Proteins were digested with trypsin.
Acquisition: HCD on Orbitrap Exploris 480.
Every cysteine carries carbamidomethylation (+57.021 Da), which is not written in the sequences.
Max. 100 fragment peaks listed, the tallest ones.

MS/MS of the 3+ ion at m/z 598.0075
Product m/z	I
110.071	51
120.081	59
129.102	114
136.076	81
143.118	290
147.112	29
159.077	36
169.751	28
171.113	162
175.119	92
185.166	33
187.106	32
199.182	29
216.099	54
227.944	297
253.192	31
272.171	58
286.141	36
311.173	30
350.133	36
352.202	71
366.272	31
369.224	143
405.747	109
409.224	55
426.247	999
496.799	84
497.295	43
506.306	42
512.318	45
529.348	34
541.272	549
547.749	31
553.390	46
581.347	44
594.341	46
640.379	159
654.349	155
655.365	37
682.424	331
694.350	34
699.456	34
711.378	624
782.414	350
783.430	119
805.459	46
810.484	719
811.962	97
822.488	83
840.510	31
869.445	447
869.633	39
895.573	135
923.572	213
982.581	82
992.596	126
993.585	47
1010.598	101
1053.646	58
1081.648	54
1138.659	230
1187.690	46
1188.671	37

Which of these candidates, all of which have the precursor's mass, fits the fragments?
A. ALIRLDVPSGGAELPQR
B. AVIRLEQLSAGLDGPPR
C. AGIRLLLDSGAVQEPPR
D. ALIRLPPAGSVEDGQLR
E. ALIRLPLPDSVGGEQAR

Answer: B
Matched b and y ions by option: 2 for A, 18 for B, 3 for C, 1 for D and 1 for E.

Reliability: high
Annotated peaks: y1 175.119, y2 272.171, y3 369.224, y4 426.247, y5 541.272, y6 654.349, y7 711.378, y8 782.414, y9 869.445, b2 171.113, b5 553.390, b6 682.424, b7 810.484, b7^2+ 405.747, b8 923.572, b9 1010.598, b10 1081.648, b11 1138.659, y3-NH3 352.202, y4-NH3 409.224, y7-NH3 694.350, b9-H2O 992.596, b9-NH3 993.585, b9-H2O^2+ 496.799, b9-NH3^2+ 497.295, a2 143.118, a8 895.573, a10 1053.646, internal-SA 159.077, internal-SAG 216.099, internal-GLD 286.141, internal-IRLE 512.318